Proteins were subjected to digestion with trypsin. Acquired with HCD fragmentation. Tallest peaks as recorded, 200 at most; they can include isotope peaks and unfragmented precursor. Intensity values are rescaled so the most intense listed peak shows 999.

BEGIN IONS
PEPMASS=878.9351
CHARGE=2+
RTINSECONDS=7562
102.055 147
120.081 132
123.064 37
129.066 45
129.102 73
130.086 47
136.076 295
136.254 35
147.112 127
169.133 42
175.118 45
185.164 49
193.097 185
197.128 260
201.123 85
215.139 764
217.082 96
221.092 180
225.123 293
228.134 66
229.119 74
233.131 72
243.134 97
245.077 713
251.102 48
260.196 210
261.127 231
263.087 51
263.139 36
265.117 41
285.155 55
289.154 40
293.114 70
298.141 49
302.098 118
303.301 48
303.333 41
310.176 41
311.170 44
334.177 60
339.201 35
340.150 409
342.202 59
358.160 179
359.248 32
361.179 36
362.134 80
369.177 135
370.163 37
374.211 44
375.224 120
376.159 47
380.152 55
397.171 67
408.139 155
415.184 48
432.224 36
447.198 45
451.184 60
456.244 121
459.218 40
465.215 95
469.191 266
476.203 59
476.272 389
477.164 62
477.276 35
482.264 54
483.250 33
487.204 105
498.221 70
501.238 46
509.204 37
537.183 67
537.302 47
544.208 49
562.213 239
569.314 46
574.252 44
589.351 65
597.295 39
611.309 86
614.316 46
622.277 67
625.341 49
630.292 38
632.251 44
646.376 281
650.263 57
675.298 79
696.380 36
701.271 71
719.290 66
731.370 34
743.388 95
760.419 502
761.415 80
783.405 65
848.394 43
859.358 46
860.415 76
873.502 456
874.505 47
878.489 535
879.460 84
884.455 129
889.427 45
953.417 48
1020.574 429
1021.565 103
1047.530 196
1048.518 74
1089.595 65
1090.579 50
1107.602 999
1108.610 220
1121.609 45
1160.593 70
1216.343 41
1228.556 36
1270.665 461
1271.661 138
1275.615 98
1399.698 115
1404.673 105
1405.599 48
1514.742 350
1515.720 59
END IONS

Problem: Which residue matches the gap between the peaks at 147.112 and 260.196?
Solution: The observed gap, 113.084, agrees with the residue mass of leucine or isoleucine (L/I), 113.084.

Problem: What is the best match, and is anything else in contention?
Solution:
1. EIDEYSFLNGITDLK | 99%

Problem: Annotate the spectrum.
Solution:
102.055: a1
120.081: immonium F
129.102: y1-H2O
130.086: y1-NH3
136.076: immonium Y
147.112: y1
201.123: internal-ID-CO
215.139: a2
217.082: internal-TD
225.123: b2-H2O
228.134: internal-LN
229.119: internal-ID
243.134: b2
245.077: internal-DE
251.102: internal-YS
260.196: y2
265.117: internal-EY-CO
285.155: internal-LNG
293.114: internal-EY
340.150: b3-H2O
358.160: b3
375.224: y3
408.139: internal-DEY
432.224: internal-FLNG
469.191: b4-H2O
476.272: y4
477.276: y4 isotope
487.204: b4
589.351: y5
632.251: b5-H2O
646.376: y6
650.263: b5
719.290: b6-H2O
743.388: y7-NH3
760.419: y7
761.415: y7 isotope
873.502: y8
874.505: y8 isotope
1020.574: y9
1089.595: y10-H2O
1090.579: y10-NH3
1107.602: y10
1108.610: y10 isotope
1270.665: y11
1271.661: y11 isotope
1399.698: y12
1514.742: y13

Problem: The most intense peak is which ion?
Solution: m/z 1107.602 is identified as y10, representing the last 10 residues (SFLNGITDLK), charge 1+.

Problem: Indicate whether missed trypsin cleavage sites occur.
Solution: No site was missed.